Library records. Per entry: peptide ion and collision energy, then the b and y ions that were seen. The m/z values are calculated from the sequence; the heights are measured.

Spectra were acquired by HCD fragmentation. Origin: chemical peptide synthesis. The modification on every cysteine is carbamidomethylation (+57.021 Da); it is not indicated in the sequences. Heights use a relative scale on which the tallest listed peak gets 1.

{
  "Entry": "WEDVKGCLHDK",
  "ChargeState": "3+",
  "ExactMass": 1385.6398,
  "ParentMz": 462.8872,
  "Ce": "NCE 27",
  "peaks": [[147.113, 0.12, "y1"], [262.140, 0.18, "y2"], [316.129, 0.08, "b2"], [365.171, 0.09, "y6 2+"], [399.199, 0.14, "y3"], [429.219, 0.24, "y7 2+"], [431.156, 0.04, "b3"], [478.753, 0.58, "y8 2+"], [512.283, 0.07, "y4"], [536.266, 0.64, "y9 2+"], [563.261, 0.01, "b9 2+"], [600.788, 1.00, "y10 2+"], [620.774, 0.06, "b10 2+"], [672.313, 0.06, "y5"], [715.341, 0.01, "b6"], [729.335, 0.54, "y6"], [857.430, 0.12, "y7"]]
}

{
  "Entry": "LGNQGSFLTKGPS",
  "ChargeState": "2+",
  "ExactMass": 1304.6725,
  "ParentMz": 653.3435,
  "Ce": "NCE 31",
  "peaks": [[106.050, 0.14, "y1"], [171.113, 0.23, "b2"], [203.103, 1.00, "y2"], [260.124, 0.35, "y3"], [285.156, 0.37, "b3"], [388.219, 0.64, "y4"], [413.214, 0.23, "b4"], [470.236, 0.11, "b5"], [489.267, 0.67, "y5"], [511.269, 0.08, "y10 2+"], [557.268, 0.04, "b6"], [568.291, 0.06, "y11 2+"], [602.351, 0.45, "y6"], [704.336, 0.06, "b7"], [749.419, 0.30, "y7"], [817.420, 0.05, "b8"], [836.451, 0.25, "y8"], [893.473, 0.76, "y9"], [1021.531, 0.09, "y10"], [1103.584, 0.17, "b11"], [1192.596, 0.12, "y12"]]
}

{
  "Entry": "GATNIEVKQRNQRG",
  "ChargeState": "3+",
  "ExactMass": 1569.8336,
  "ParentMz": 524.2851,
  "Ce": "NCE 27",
  "peaks": [[129.066, 0.13, "b2"], [230.114, 0.10, "b3"], [315.675, 0.02, "y5 2+"], [344.156, 0.05, "b4"], [379.704, 0.04, "y6 2+"], [443.752, 0.05, "y7 2+"], [457.241, 0.06, "b5"], [493.286, 0.22, "y8 2+"], [549.307, 0.05, "b10 2+"], [557.807, 1.00, "y9 2+"], [606.328, 0.02, "b11 2+"], [614.349, 0.60, "y10 2+"], [671.371, 0.83, "y11 2+"], [721.895, 0.85, "y12 2+"]]
}

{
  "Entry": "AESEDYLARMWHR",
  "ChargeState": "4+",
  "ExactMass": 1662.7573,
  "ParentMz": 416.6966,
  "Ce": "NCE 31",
  "peaks": [[175.119, 0.34, "y1"], [201.087, 0.21, "b2"], [288.119, 0.03, "b3"], [312.178, 0.07, "y2"], [323.845, 0.02, "y7 3+"], [393.203, 0.05, "y5 2+"], [428.722, 0.68, "y6 2+"], [485.264, 0.64, "y7 2+"], [498.257, 0.06, "y3"], [532.189, 0.03, "b5"], [566.795, 0.57, "y8 2+"], [624.309, 1.00, "y9 2+"], [629.298, 0.10, "y4"], [688.830, 0.22, "y10 2+"], [732.346, 0.06, "y11 2+"]]
}

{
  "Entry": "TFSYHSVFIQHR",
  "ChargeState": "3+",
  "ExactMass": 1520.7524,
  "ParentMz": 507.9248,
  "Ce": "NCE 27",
  "peaks": [[175.119, 0.05, "y1"], [249.123, 0.14, "b2"], [277.164, 0.03, "y4 2+"], [312.178, 0.07, "y2"], [336.155, 0.02, "b3"], [350.698, 0.05, "y5 2+"], [362.158, 0.01, "b6 2+"], [400.232, 0.01, "y6 2+"], [440.236, 0.16, "y3"], [443.748, 0.03, "y7 2+"], [512.278, 0.30, "y8 2+"], [553.320, 0.11, "y4"], [593.809, 0.09, "y9 2+"], [637.325, 1.00, "y10 2+"], [700.389, 0.21, "y5"], [710.860, 0.22, "y11 2+"], [723.310, 0.01, "b6"], [799.457, 0.08, "y6"], [822.378, 0.02, "b7"], [886.489, 0.19, "y7"], [969.446, 0.04, "b8"], [1023.548, 0.02, "y8"]]
}

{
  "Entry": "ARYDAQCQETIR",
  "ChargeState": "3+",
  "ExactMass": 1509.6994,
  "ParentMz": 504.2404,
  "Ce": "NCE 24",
  "peaks": [[175.119, 0.17, "y1"], [228.146, 0.05, "b2"], [253.622, 0.03, "b4 2+"], [288.203, 0.12, "y2"], [289.140, 0.17, "b5 2+"], [323.680, 0.07, "y5 2+"], [353.169, 0.60, "b6 2+"], [389.251, 0.53, "y3"], [391.209, 0.02, "b3"], [403.695, 0.42, "y6 2+"], [433.185, 0.41, "b7 2+"], [467.724, 0.06, "y7 2+"], [497.214, 0.05, "b8 2+"], [506.236, 0.34, "b4"], [518.293, 1.00, "y4"], [561.735, 0.08, "b9 2+"], [577.273, 0.85, "b5"], [612.259, 0.02, "b10 2+"], [646.352, 0.85, "y5"], [705.331, 1.00, "b6"], [806.383, 0.78, "y6"], [865.362, 0.15, "b7"], [934.441, 0.01, "y7"], [993.421, 0.04, "b8"]]
}

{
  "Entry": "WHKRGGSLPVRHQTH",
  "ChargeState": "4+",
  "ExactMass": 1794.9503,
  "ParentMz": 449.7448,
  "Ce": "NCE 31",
  "peaks": [[156.077, 0.70, "y1"], [257.124, 0.09, "y2"], [324.146, 0.21, "b2"], [385.183, 0.01, "y3"], [425.579, 0.03, "b11 3+"], [437.736, 0.12, "y7 2+"], [448.913, 0.07, "y12 3+"], [461.754, 0.06, "b8 2+"], [471.265, 0.06, "b12 3+"], [491.611, 0.61, "y13 3+"], [513.952, 0.09, "b13 3+"], [522.242, 0.01, "y4"], [537.298, 1.00, "y14 3+"], [547.634, 0.10, "b14 3+"], [594.815, 0.03, "y11 2+"], [637.865, 0.03, "b11 2+"], [706.395, 0.04, "b12 2+"], [736.913, 0.01, "y13 2+"]]
}

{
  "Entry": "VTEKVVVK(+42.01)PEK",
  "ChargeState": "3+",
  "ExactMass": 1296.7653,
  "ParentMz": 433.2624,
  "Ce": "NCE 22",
  "peaks": [[147.113, 0.12, "y1"], [187.108, 0.03, "y3 2+"], [201.123, 0.10, "b2"], [272.160, 0.01, "y4 2+"], [321.695, 0.04, "y5 2+"], [328.703, 0.03, "b6 2+"], [371.229, 0.07, "y6 2+"], [373.208, 0.21, "y3"], [458.261, 0.07, "b4"], [463.289, 0.04, "b8 2+"], [484.811, 0.08, "y8 2+"], [543.314, 0.15, "y4"], [549.332, 0.30, "y9 2+"], [557.329, 0.11, "b5"], [599.856, 1.00, "y10 2+"], [642.382, 0.15, "y5"], [656.398, 0.10, "b6"], [741.451, 0.13, "y6"], [755.466, 0.03, "b7"], [840.519, 0.07, "y7"], [925.572, 0.01, "b8"]]
}

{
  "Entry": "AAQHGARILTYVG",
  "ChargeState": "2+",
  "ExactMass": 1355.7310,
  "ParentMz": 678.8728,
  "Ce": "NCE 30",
  "peaks": [[136.074, 0.31, "immonium Y"], [143.081, 0.08, "b2"], [175.108, 0.21, "y2"], [271.140, 0.07, "b3"], [338.171, 0.07, "y3"], [346.683, 0.08, "b7 2+"], [403.225, 0.15, "b8 2+"], [408.199, 0.14, "b4"], [411.248, 0.02, "y7 2+"], [439.219, 0.01, "y4"], [459.767, 0.28, "b9 2+"], [465.220, 0.05, "b5"], [510.291, 1.00, "b10 2+"], [536.258, 0.04, "b6"], [543.806, 0.25, "y10 2+"], [552.303, 0.02, "y5"], [591.823, 0.85, "b11 2+"], [607.836, 0.04, "y11 2+"], [641.357, 0.44, "b12 2+"], [692.359, 0.04, "b7"], [805.443, 0.06, "b8"], [821.488, 0.03, "y7"], [892.525, 0.07, "y8"], [918.527, 0.18, "b9"], [949.547, 0.44, "y9"], [1019.574, 0.20, "b10"], [1086.605, 0.27, "y10"], [1182.638, 0.28, "b11"], [1214.664, 0.02, "y11"]]
}

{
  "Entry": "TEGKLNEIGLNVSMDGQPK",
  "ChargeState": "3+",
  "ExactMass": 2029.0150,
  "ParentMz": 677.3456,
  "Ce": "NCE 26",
  "peaks": [[147.113, 0.03, "y1"], [231.098, 0.06, "b2"], [244.166, 0.09, "y2"], [429.246, 0.06, "y4"], [471.748, 0.05, "b9 2+"], [488.232, 0.03, "y9 2+"], [528.290, 0.03, "b10 2+"], [529.298, 0.02, "b5"], [544.273, 0.06, "y5"], [585.312, 0.12, "b11 2+"], [634.846, 0.09, "b12 2+"], [643.341, 0.02, "b6"], [675.313, 0.14, "y6"], [678.362, 1.00, "b13 2+"], [762.345, 0.48, "y7"], [772.384, 0.09, "b7"], [861.413, 0.11, "y8"], [885.468, 0.08, "b8"], [900.470, 0.05, "y17 2+"], [942.489, 0.12, "b9"], [975.456, 0.15, "y9"], [1055.573, 0.06, "b10"], [1145.562, 0.05, "y11"], [1169.616, 0.05, "b11"]]
}

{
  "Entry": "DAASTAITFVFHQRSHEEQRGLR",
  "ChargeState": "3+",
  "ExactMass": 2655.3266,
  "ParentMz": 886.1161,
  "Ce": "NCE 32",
  "peaks": [[175.119, 0.19, "y1"], [187.071, 1.00, "b2"], [258.108, 0.64, "b3"], [288.203, 0.02, "y2"], [315.196, 0.17, "y5 2+"], [345.140, 0.15, "b4"], [345.224, 0.09, "y3"], [379.717, 0.11, "y6 2+"], [444.238, 0.04, "y7 2+"], [446.188, 0.05, "b5"], [501.326, 0.02, "y4"], [512.768, 0.04, "y8 2+"], [517.225, 0.18, "b6"], [556.284, 0.07, "y9 2+"], [629.384, 0.09, "y5"], [630.309, 0.03, "b7"], [634.334, 0.03, "y10 2+"], [698.364, 0.07, "y11 2+"], [731.357, 0.04, "b8"], [758.427, 0.10, "y6"], [766.893, 0.13, "y12 2+"], [840.427, 0.18, "y13 2+"], [885.440, 0.05, "b16 2+"], [889.961, 0.16, "y14 2+"], [963.496, 0.26, "y15 2+"], [1014.020, 0.72, "y16 2+"], [1070.562, 0.49, "y17 2+"], [1106.080, 0.42, "y18 2+"], [1156.604, 0.31, "y19 2+"], [1200.120, 0.28, "y20 2+"], [1235.639, 0.09, "y21 2+"]]
}